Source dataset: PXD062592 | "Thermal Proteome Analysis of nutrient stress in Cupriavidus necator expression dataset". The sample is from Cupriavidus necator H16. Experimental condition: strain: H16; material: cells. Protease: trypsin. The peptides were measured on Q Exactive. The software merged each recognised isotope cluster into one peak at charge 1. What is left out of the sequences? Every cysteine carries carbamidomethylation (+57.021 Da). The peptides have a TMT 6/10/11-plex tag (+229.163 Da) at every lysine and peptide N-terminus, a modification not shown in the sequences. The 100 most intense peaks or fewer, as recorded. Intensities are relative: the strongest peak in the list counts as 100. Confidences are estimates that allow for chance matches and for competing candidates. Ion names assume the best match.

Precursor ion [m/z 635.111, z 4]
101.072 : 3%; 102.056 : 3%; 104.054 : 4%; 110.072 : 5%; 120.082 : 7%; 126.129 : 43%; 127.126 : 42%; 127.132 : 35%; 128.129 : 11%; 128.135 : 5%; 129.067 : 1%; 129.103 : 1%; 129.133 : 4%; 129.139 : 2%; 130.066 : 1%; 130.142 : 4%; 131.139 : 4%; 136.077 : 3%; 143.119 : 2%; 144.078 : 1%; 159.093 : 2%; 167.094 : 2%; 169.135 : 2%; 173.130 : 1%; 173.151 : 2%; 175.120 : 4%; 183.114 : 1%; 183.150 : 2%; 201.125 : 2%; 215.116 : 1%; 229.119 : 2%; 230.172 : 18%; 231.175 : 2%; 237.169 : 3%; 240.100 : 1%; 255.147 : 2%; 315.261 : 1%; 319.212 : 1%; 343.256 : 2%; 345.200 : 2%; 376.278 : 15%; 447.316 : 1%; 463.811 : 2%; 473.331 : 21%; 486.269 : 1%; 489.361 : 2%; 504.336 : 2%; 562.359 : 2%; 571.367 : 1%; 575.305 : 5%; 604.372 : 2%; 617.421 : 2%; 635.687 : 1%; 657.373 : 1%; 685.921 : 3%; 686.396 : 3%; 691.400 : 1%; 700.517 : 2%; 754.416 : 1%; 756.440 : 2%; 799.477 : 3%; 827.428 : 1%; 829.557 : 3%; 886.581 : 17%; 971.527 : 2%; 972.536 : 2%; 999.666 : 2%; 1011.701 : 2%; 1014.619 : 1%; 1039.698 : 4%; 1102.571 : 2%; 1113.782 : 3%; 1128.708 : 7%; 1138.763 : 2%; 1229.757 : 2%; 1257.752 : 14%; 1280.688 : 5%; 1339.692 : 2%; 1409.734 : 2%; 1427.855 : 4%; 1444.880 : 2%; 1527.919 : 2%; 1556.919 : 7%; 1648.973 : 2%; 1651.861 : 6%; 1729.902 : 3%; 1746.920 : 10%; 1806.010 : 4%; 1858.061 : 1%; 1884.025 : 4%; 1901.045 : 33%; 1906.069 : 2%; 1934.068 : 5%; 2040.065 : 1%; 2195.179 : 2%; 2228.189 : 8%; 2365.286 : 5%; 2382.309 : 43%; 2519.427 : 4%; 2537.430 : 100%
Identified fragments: y1 (376.278); y2 (473.331); y2++ (237.169); y3 (604.372); y9 (1280.688); y10 (1409.734); y12 (1651.861); y15 (2195.179); b1 (343.256); b2 (700.517); b4 (886.581); b5 (999.666); b6 (1128.708); b7 (1257.752); b8++ (685.921); b9 (1427.855); b12 (1806.010); b13 (1934.068); y8-H2O++ (575.305); a1 (315.261); a7 (1229.757); a13 (1906.069); p (2537.430); imm(Q) (101.072); imm(E) (102.056); imm(M) (104.054); intact tag (230.172); tag reporter (126.129); tag reporter (127.126); tag reporter (127.132); tag reporter (128.129); tag reporter (128.135); tag reporter (129.133); tag reporter (129.139); tag reporter (130.142); tag reporter (131.139); intact tag M+1 (231.175)
Ranked matches: {"LKADLEEIGQVEQMPK, carrying a sodium ion in place of a proton (+21.982 Da) at an undetermined site": 0.90}
Protein match: Translation initiation factor IF-3 (infC, A0AAE5ZCV1) | Taxon: Cupriavidus necator | Precursor neutral mass: 2536.415 Da